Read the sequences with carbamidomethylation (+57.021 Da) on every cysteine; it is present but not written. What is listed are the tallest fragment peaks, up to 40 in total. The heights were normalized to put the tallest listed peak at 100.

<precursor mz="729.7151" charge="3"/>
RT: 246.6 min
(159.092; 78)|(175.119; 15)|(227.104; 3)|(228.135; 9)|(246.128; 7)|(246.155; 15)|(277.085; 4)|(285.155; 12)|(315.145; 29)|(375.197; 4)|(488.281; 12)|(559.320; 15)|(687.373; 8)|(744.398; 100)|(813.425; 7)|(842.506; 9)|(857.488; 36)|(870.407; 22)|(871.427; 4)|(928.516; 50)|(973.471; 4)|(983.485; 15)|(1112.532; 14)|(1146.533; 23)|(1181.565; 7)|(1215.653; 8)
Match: INGITEEIM(ox)EIALGQALEAR
Confidence: near certain
Modifications: oxidation on M9; Precursor error: -0.8 ppm; Explained intensity: 60%; Cleavages seen: 12 of 19; Order not shown by the fragments: I1-N2, I4-E10
Labelled peaks:
175.119,y1
228.135,b2
246.155,y2
277.085,internal M(ox)E
285.155,b3
375.197,y3
488.281,y4
559.320,y5
687.373,y6
744.398,y7
857.488,y8
928.516,y9
1146.533,b10

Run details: The sample originates from Pseudomonas putida KT2440. Sample conditions: strain: PaW85 (KT2440 isogenic); material: whole cells; genotype: rluA deletion; medium: M9 glucose + casamino acids; time: mid-log phase. Proteins were cut into peptides with trypsin. These spectra were measured on LTQ Orbitrap XL.